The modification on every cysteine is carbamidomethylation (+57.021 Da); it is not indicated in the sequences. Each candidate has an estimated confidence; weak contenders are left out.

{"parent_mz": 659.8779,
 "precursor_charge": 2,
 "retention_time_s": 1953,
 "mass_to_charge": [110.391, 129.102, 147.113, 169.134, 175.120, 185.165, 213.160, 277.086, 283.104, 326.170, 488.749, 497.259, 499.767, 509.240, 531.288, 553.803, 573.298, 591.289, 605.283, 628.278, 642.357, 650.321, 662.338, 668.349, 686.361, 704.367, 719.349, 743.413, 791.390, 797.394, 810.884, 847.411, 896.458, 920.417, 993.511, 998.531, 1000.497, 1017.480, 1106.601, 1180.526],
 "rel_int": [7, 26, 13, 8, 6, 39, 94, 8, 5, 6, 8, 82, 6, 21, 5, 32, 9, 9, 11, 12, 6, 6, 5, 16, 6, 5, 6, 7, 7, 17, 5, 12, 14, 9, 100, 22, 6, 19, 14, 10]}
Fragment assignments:
m/z 147.113: y1 +K
m/z 531.288: y4 +QQQ
m/z 668.349: y5 +H
m/z 797.394: y6 +E
m/z 896.458: y7 +V
m/z 993.511: y8 +P
m/z 497.259: y8++
m/z 1106.601: y9 +L
m/z 553.803: y9++
m/z 213.160: b2 +VL
m/z 129.102: y1-H2O
m/z 488.749: y8-NH3++
m/z 185.165: a2
m/z 326.170: internal PVE
m/z 591.289: internal PVEHQ
m/z 719.349: internal PVEHQQ
Plausible peptides:
* VLLPVEHQQQK (very high, 99%)
Theoretical neutral mass: 1317.7405 Da; Mass error: +0.6 ppm; Explained intensity: 69%; Bond coverage: 7 of 10; From protein: Involucrin (IVL, P07476); Location: 565-575; Taxon: Homo sapiens; Observed mass: 1317.741 Da; Termini: one end was not made by the enzyme; Stretches of unproven order: V1-L2

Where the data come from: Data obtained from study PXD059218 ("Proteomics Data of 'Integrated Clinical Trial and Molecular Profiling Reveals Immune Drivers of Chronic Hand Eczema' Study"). The sample comes from Homo sapiens. The sample: material: skin. Proteins were proteolysed with trypsin. Instrument = Orbitrap Exploris 480; fragmentation = HCD.